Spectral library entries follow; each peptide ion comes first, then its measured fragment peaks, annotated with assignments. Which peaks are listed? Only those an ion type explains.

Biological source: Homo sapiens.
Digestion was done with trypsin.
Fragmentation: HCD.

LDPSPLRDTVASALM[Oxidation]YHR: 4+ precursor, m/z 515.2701
136.077 7 immonium Y
157.099 16 internal-PS-CO
175.120 13 y1
185.094 20 internal-PS
201.125 44 a2
229.120 53 b2
312.179 7 y2
368.186 6 y5(2+)
447.218 5 y7(2+)
458.242 85 y16(4+)
458.493 85 y16(4+) isotope
475.246 15 y3
482.741 9 y8(2+)
539.291 9 b10-NH3(2+)
549.292 33 y14(3+)
558.284 5 y4-CH4SO
578.300 14 y15(3+)
605.327 7 b6-H2O
610.654 100 y16(3+)
622.280 14 y4
648.997 10 y17(3+)
735.365 9 y5
806.411 4 y6
823.433 24 y14(2+)
866.953 8 y15(2+)
893.428 5 y7
964.474 4 y8
Estimated confidence: 99%